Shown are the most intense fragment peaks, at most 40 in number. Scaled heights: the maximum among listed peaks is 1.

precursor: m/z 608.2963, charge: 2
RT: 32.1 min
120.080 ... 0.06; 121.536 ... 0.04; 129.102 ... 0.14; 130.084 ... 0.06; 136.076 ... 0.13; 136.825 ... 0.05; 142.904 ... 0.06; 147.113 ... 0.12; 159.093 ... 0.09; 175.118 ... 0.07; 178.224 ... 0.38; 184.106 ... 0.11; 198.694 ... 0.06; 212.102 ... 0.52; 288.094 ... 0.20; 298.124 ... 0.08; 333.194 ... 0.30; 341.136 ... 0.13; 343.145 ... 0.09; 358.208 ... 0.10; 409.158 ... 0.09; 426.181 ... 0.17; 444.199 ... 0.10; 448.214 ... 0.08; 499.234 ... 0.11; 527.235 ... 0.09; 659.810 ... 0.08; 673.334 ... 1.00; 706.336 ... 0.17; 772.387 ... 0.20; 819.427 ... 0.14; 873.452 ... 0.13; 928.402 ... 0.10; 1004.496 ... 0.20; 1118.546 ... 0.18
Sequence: PNMTVPGADWK [high]
Mods: none; Formula: C54H82N14O16S; Monoisotopic mass: 1214.5754 Da; Error: +2.2 ppm; Matched intensity: 62%; Backbone bonds with an ion: 8 of 10; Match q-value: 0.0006; Measured neutral mass: 1214.578 Da; Order taken from the database: P6-A8
Ions assigned:
ion	m/z
y1-18	129.102
y1-17	130.084
y1	147.113
Imm-W	159.093
a2	184.106
b2	212.102
y2	333.194
b3	343.145
b4-18	426.181
b4	444.199
y3	448.214
y6	673.334
y7	772.387
y8	873.452
y9	1004.496
y10	1118.546

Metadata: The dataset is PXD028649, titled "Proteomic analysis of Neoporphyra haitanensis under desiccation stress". The sample originates from Pyropia haitanensis. The study asks how the intertidal red alga Neoporphyra haitanensis responds at the protein level to desiccation and rehydration cycling. Thalli were air-dried to set relative water contents and then rehydrated. These runs compare fully hydrated thalli with thalli dried to 5% relative water content, using label-free proteomics. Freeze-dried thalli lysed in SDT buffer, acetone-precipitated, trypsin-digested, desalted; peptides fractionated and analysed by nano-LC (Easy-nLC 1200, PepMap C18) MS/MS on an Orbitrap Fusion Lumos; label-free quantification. The sample: material: thalli; treatment: desiccation to 5% relative water content. Digestion protease: trypsin. Precursors were fragmented using HCD; instrument: Orbitrap Fusion Lumos.